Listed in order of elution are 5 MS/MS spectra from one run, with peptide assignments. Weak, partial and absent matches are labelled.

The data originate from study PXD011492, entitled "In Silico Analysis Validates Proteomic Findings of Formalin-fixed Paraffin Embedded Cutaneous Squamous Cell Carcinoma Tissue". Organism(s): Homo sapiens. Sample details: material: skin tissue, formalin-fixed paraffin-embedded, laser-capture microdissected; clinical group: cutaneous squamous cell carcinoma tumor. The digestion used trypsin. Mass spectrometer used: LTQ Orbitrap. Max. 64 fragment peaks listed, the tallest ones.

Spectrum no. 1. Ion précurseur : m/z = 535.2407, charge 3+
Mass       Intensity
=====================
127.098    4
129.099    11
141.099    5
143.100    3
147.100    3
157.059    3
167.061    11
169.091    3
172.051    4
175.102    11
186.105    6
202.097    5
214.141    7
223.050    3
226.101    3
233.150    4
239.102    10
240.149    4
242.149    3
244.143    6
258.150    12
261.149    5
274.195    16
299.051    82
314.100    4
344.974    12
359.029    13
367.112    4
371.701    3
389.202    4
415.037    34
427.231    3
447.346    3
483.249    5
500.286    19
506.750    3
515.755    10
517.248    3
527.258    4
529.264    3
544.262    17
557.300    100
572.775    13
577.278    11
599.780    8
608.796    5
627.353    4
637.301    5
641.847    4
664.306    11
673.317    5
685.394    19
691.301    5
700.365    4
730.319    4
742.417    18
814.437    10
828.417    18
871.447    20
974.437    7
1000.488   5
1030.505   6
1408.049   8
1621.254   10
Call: [Carbamidomethyl]-SNEEGSEEKGPEVR
Confidence: 70%
Competing matches: anything else [30%]
Fragment ions:
| m/z | ion |
|---|---|
| 483.249 | y4-NH3 |
| 500.286 | y4 |
| 506.750 | y9-H2O(2+) |
| 515.755 | y9(2+) |
| 544.262 | y10(2+) |
| 557.300 | y5 |
| 599.780 | y11-H2O(2+) |
| 608.796 | y11(2+) |
| 664.306 | y12-H2O(2+) |
| 673.317 | y12(2+) |
| 685.394 | y6 |
| 730.319 | y13(2+) |
| 814.437 | y7 |
| 1030.505 | y9 |

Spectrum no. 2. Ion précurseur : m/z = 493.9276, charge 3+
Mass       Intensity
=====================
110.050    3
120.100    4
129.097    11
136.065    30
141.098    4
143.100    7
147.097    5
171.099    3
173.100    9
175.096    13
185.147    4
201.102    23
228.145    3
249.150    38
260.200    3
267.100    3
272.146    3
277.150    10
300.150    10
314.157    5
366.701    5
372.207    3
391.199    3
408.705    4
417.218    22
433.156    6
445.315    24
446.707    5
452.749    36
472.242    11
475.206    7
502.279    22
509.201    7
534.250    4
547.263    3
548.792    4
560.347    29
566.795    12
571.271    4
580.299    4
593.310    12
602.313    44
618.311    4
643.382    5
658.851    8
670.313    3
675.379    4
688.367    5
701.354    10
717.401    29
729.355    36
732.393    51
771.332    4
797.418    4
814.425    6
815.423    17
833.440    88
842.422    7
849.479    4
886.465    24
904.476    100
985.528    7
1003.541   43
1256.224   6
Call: unassigned

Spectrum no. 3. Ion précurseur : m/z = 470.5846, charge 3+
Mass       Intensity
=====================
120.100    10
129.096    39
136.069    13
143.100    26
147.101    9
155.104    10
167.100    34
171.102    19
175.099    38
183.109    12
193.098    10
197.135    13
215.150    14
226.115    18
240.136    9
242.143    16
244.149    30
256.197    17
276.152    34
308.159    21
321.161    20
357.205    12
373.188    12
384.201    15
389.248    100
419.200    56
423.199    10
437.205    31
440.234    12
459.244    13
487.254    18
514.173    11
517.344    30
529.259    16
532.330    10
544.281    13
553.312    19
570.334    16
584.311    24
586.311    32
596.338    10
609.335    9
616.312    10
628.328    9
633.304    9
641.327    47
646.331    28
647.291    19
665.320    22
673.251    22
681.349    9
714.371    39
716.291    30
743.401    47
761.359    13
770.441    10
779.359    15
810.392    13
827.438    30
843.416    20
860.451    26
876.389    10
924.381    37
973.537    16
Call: ELH[Carbamidomethyl]LDNNKLTR
Confidence: 75%
Competing matches: anything else [25%]
Fragment ions:
| m/z | ion |
|---|---|
| 389.248 | y3 |
| 419.200 | b3-H2O |
| 423.199 | int H[Carbamidomethyl]LD |
| 517.344 | y4 |
| 584.311 | y9(2+) |
| 665.320 | b5 |
| 761.359 | b6-H2O |
| 779.359 | b6 |
| 860.451 | y7 |
| 973.537 | y8 |

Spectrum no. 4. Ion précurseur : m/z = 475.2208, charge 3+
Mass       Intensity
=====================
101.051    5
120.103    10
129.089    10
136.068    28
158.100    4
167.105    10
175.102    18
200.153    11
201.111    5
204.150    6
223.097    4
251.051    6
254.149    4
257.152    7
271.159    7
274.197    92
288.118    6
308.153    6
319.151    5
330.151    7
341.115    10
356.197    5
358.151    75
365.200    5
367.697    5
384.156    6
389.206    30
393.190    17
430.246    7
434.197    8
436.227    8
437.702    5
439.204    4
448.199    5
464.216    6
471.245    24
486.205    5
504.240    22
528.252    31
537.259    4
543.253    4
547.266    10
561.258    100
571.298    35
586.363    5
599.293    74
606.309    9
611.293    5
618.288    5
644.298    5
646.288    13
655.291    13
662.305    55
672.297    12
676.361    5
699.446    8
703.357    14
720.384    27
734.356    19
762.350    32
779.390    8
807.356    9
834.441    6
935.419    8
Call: YH[Carbamidomethyl]LGAYTGDDVR
Confidence: 50%
Competing matches: [Carbamidomethyl]-YHLGAYTGDDVR [20%]; anything else [30%]
Positional isomers that this scan does not fully resolve.
Fragment ions for the first candidate:
| m/z | ion |
|---|---|
| 330.151 | a2 |
| 358.151 | b2 |
| 436.227 | int H[Carbamidomethyl]LGA |
| 504.240 | y4 |
| 528.252 | b4 |
| 543.253 | y5-H2O |
| 561.258 | y5 |
| 571.298 | a5 |
| 599.293 | b5 |
| 644.298 | y6-H2O |
| 662.305 | y6 |
| 734.356 | a6 |
| 762.350 | b6 |
| 807.356 | y7-H2O |
| 935.419 | y9-H2O |

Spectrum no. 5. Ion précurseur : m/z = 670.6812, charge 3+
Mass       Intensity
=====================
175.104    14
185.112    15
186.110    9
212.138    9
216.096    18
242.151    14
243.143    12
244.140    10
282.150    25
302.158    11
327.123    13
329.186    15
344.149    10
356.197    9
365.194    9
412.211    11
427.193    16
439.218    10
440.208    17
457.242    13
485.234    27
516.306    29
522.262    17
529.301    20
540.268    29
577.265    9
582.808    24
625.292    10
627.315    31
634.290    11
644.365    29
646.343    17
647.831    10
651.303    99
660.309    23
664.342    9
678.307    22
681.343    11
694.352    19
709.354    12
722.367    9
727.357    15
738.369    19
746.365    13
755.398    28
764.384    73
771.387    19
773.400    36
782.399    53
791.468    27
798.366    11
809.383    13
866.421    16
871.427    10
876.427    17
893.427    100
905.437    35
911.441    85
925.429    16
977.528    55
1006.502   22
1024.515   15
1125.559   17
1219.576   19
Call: LGH[Carbamidomethyl]PDTLNQGEFKELVR
Confidence: 30%
Competing matches: [Carbamidomethyl]-LGHPDTLNQGEFKELVR [10%]; anything else [60%]
Positional isomers that this scan does not fully resolve.
Fragment ions for the first candidate:
| m/z | ion |
|---|---|
| 365.194 | b3 |
| 516.306 | y4 |
| 577.265 | b5 |
| 660.309 | b6-H2O |
| 678.307 | b6 |
| 791.468 | y6 |
| 905.437 | b8 |
| 911.441 | y15-H2O(2+) |
| 977.528 | y8 |